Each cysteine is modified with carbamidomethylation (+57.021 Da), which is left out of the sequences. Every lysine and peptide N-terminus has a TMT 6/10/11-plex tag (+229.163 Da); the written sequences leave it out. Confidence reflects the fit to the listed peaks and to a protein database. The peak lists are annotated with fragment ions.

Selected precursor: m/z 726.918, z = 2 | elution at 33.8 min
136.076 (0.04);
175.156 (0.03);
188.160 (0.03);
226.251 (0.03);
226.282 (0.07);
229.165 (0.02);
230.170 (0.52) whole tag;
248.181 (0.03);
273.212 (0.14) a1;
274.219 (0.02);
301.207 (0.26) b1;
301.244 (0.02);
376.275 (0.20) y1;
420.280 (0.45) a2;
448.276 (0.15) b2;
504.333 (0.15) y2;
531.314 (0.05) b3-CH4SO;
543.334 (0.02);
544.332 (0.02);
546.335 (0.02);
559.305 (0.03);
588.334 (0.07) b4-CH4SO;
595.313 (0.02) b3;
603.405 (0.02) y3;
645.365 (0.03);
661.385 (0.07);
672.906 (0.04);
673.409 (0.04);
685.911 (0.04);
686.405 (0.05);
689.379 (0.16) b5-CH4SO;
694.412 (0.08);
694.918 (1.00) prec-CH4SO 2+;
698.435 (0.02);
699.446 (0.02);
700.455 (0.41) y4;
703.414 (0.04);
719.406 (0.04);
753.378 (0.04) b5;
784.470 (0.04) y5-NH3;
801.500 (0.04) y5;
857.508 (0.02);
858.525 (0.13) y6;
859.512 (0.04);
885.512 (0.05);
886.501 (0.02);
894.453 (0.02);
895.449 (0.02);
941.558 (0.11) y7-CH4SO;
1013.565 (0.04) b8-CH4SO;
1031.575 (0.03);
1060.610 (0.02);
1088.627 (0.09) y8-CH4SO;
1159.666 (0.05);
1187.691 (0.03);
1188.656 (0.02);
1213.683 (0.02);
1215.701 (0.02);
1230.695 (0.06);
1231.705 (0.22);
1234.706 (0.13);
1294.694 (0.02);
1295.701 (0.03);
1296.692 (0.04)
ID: AFM(+15.99)GTPVQK (prob. 99%)
Calculated monoisotopic mass: 1451.8212 Da | Backbone bonds with an ion: 8 of 8 | Protein's organism: Homo sapiens | Residues whose order the peaks leave open: none

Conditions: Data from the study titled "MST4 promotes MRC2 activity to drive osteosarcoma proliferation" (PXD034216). The sample is from Homo sapiens. Sample conditions: strain: SaOS-2; material: osteosarcoma cells; tmt mix: MST4 overexpression and empty vector control, three replicates each. Protease for the digest: trypsin. Instrument: Orbitrap Fusion; fragmentation: HCD.